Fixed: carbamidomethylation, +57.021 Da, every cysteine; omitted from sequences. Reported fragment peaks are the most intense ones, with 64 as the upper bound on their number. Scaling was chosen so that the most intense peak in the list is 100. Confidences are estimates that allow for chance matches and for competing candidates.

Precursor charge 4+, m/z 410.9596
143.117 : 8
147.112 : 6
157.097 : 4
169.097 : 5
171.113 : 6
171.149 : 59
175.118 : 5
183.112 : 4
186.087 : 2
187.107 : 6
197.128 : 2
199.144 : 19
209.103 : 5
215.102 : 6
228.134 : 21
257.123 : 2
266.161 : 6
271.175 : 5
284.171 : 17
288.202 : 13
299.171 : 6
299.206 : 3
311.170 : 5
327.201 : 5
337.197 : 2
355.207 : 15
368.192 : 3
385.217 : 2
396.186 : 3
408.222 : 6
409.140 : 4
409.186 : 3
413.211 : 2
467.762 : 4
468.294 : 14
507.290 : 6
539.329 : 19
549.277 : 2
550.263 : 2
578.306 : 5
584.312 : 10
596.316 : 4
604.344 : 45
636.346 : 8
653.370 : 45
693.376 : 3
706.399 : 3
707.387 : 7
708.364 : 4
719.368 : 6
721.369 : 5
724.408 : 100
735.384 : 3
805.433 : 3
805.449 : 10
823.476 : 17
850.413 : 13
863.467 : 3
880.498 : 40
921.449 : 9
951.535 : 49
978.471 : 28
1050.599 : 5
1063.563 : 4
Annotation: {"175.118": "y1", "271.175": "y2-NH3", "288.202": "y2", "368.192": "b3-NH3", "385.217": "b3", "550.263": "y4", "584.312": "b5", "693.376": "a6", "721.369": "b6", "850.413": "b7", "921.449": "b8", "978.471": "b9"}
Candidate: DRLAQHEAGLM(ox)DLR [fairly confident]
PTMs: oxidation on M11
Monoisotopic mass: 1639.8100 Da
Intensity explained: 13%
From protein: Laminin subunit alpha-5 (LAMA5, O15230)
Position in protein: 2372-2385
Measured neutral mass: 1639.809 Da
Residues whose order the peaks leave open: D1-L3, A4-Q5, M11-D12

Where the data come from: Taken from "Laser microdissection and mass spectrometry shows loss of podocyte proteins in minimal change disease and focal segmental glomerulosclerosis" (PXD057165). The sample was prepared from Homo sapiens. The sample: material: kidney glomeruli (laser-microdissected, FFPE biopsy); clinical group: membranous nephropathy. The digest was prepared with trypsin. MS used: Q Exactive.